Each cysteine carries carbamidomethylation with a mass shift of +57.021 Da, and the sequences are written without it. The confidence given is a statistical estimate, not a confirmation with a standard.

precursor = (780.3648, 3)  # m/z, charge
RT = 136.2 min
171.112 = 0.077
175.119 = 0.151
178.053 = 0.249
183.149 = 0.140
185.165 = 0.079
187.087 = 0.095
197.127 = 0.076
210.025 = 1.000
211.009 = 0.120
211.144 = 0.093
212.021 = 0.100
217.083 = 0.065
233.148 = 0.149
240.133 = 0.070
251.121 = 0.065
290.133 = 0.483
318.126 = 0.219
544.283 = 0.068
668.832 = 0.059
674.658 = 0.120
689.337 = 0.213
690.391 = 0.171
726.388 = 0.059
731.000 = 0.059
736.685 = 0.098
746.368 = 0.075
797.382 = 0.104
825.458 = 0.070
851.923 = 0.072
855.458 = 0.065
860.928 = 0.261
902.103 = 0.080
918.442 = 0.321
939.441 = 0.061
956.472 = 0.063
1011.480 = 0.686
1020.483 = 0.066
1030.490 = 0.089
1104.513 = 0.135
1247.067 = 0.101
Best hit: MWWDQKEFRDLDAEQWR - 90%
PTMs: none; Elemental formula: C106H147N29O30S; Theoretical neutral mass: 2338.0589 Da; Mass error: +5.8 ppm; Matched intensity: 44%; Bond coverage: 6 of 16; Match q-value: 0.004; Measured neutral mass: 2338.073 Da
Fragment ions:
- 175.119: y1+
- 290.133: a2+
- 318.126: b2+
- 674.658: y15+++
- 689.337: y5+
- 736.685: y16+++
- 851.923: y13-H2O++
- 860.928: y13++
- 918.442: y14++
- 1011.480: y15++
- 1104.513: y16++

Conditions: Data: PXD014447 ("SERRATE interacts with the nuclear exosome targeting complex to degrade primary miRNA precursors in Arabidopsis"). Sampled organism(s): Arabidopsis thaliana. Co-immunoprecipitation with tagged NEXT complex subunits (ZCCHC8A, ZCCHC8B, RBM7) and SERRATE from Arabidopsis flowers was used to identify interaction partners, compared with control IPs in wild-type Col-0. The study tests whether SERRATE recruits the nuclear exosome targeting complex to degrade primary miRNA precursors. Flowers ground in liquid nitrogen, lysed, anti-GFP or anti-FLAG magnetic microbead IP (μMACS), elution, trypsin digestion; nanoLC-MS/MS on EASY-nanoLC-1000 with Q Exactive Plus; Mascot/Proline, spectral counting. Peptides were generated by digestion with trypsin.